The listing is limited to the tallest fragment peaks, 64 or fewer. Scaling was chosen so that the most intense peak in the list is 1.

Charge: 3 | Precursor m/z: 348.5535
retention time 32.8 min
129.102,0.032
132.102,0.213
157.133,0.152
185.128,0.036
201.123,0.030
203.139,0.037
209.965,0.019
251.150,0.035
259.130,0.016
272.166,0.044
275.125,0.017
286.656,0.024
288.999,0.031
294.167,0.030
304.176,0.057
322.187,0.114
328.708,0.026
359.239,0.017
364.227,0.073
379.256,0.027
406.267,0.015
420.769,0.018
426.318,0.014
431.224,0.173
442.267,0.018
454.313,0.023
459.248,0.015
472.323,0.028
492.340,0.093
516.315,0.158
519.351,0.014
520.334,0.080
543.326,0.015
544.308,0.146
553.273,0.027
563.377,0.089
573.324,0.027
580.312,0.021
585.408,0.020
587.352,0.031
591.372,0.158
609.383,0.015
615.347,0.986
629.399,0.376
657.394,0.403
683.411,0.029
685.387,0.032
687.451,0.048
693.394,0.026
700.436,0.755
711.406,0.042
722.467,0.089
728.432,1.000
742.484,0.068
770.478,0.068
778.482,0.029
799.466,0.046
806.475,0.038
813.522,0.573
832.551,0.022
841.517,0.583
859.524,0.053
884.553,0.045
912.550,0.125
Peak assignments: {"y1": 132.10, "a2": 157.13, "b2": 185.13, "y2": 203.14, "int LH": 251.15, "int HH": 275.13, "int HR": 294.17, "b3-H2O": 304.18, "b3": 322.19, "int HHR": 431.22, "int RILA": 454.31, "b4": 459.25, "int HRIL": 520.33, "int LHHR": 544.31, "y5": 585.41, "a5": 587.35, "b5": 615.35, "a6": 700.44, "b6-NH3": 711.41, "y6": 722.47, "b6": 728.43, "a7": 813.52, "b7": 841.52, "y7": 859.52, "a8": 884.55, "b8": 912.55}
Ranking:
1. ALHHRILAL, probability 0.99
Modifications: none; Molecular formula: C48H82N16O10; Calculated mass: 1042.6400 Da; Share of listed intensity explained: 71%; Cleavages seen: 7 of 8; Protein match: Ran-binding protein 3 (RANBP3, Q9H6Z4); Residues: 503-511; Species: Homo sapiens; Neutral mass: 1042.639 Da; Residues the ladder does not order: A1-L2

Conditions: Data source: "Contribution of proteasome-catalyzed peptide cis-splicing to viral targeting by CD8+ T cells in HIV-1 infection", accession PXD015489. Sampled organism(s): Homo sapiens. Recorded for this sample: strain: C8166; material: T cell line cells; treatment: uninfected; extract: HLA class I-bound peptides (W6/32 immunoprecipitation). Proteolytic digestion was not part of the sample preparation. The measurements were made on Orbitrap Fusion Lumos.